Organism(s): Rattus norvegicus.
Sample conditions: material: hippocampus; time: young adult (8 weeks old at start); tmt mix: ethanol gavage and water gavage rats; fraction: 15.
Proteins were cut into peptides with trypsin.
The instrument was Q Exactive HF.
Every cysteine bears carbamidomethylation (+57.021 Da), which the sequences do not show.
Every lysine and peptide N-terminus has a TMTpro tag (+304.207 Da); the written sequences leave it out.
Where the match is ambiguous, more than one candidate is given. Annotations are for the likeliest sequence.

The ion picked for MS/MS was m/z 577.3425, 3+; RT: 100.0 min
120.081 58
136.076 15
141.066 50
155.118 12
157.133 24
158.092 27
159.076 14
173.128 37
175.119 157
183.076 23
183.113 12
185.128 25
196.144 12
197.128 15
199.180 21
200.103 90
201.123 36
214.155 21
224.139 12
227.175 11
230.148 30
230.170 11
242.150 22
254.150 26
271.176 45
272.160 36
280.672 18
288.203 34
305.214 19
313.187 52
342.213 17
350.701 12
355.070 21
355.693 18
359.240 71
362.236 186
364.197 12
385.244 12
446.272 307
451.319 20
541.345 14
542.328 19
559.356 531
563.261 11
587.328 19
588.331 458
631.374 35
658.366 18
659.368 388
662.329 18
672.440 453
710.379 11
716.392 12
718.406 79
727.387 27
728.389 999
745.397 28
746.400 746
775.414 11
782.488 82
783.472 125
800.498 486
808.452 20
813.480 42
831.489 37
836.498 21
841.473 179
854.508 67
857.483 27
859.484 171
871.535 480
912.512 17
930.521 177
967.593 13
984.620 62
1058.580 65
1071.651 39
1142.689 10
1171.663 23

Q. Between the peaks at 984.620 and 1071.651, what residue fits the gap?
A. Between the peaks lies a gap of 87.031, matching serine (S), for which the residue mass is 87.032.

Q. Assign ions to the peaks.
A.
175.119 y1
288.203 y2
359.240 y3
446.272 y4
559.356 y5
672.440 y6
800.498 y7
871.535 y8
984.620 y9
1071.651 y10
1142.689 y11
362.236 b1
588.331 b3
659.368 b4
746.400 b5
859.484 b6
930.521 b7
1058.580 b8
1171.663 b9
158.092 y1-NH3
271.176 y2-NH3
342.213 y3-NH3
541.345 y5-H2O
542.328 y5-NH3
782.488 y7-H2O
783.472 y7-NH3
854.508 y8-NH3
967.593 y9-NH3
728.389 b5-H2O
841.473 b6-H2O
912.512 b7-H2O
631.374 a4
718.406 a5
831.489 a6
141.066 internal AS-H2O
157.133 internal LA-CO
159.076 internal AS
173.128 internal SL-CO
183.113 internal SL-H2O
185.128 internal LA
199.180 internal LI-CO
200.103 internal AQ
201.123 internal SL
214.155 internal QL-CO
227.175 internal LI
242.150 internal QL
254.150 internal ASL-H2O
272.160 internal ASL
313.187 internal LAQ
385.244 internal LISA
305.214 whole tag

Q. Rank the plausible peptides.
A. GPEASLAQLISALR (0.99)

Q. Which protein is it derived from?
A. Tumor necrosis factor receptor superfamily member 21 (Tnfrsf21, D3ZF92), residues 470 to 483.